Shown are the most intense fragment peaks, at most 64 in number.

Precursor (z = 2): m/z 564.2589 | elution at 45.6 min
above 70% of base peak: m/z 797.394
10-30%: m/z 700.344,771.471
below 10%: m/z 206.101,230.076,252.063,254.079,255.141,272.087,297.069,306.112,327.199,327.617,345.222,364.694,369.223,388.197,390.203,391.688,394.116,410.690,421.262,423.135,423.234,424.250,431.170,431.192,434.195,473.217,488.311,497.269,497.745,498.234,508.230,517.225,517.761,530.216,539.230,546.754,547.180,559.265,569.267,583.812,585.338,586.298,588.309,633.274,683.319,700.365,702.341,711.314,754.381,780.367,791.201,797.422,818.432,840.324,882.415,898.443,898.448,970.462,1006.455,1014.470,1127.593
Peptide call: NDTPNYTFR
Conf.: 0.99
Formula: C49H70N14O17; Precursor mass error: -1.0 ppm; Taxon: Schizosaccharomyces pombe; Measured neutral mass: 1126.503 Da
Annotated peaks:
- b2, 230.076
- y3, 423.234
- y8-H2O²⁺, 498.234
- y4-NH3, 569.267
- y4, 586.298
- y5-NH3, 683.319
- y5, 700.344
- y6-NH3, 780.367
- y6, 797.394
- y7, 898.443

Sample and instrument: Organism of origin: Schizosaccharomyces pombe 927. Sample details: material: mitochondria; extract: anti-cMyc immunoprecipitate. The digest was prepared with trypsin. The mass spectrometer used for acquisition was timsTOF Pro.